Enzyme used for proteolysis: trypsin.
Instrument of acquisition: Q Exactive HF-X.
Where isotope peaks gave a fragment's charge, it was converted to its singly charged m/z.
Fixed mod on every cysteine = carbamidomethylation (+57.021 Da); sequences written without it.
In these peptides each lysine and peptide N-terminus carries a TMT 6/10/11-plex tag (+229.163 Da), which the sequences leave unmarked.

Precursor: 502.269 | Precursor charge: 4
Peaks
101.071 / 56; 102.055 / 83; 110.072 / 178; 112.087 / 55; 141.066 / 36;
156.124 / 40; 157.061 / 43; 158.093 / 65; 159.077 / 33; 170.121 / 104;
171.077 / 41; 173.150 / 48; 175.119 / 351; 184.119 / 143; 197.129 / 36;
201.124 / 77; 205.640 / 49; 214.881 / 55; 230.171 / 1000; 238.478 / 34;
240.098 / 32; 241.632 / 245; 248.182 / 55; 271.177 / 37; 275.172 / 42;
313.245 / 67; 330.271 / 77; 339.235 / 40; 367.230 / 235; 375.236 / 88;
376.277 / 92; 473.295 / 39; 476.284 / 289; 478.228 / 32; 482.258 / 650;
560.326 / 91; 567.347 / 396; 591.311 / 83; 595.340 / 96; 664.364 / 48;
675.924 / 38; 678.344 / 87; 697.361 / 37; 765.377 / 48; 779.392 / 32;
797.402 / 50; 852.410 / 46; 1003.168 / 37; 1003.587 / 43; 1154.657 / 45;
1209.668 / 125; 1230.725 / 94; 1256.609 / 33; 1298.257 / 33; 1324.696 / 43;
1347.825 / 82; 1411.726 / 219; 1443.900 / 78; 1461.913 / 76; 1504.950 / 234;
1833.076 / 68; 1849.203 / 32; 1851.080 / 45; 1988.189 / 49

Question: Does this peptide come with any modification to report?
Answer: Modifications to report: none.

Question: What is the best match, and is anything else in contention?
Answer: HDISDKSSSDTSIR
Confidence: high

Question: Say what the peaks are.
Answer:
imm H	110.072
imm R-17	112.087
y1-17	158.093
y1	175.119
b1^2	184.119
int IS	201.124
tag ion	230.171
b2^2	241.632
y2-17	271.177
a1	339.235
b1	367.230
y3	375.236
int DK	473.295
y4	476.284
b2	482.258
int SDK	560.326
a3	567.347
y5	591.311
b3	595.340
b4-18	664.364
y6	678.344
y11-18^2	697.361
y7	765.377
b5-18	779.392
b5	797.402
y8	852.410
b6	1154.657
y9	1209.668
y10	1324.696
y11	1411.726

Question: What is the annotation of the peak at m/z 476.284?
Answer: The identity of the m/z 476.284 peak is y4: the last 4 residues (TSIR), charge 1+.

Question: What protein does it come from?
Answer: Kinesin-like protein KIF14 (KIF14, Q15058), residues 1113 to 1126.

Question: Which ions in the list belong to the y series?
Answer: y1, y3, y4, y5, y6, y7, y8, y9, y10 and y11.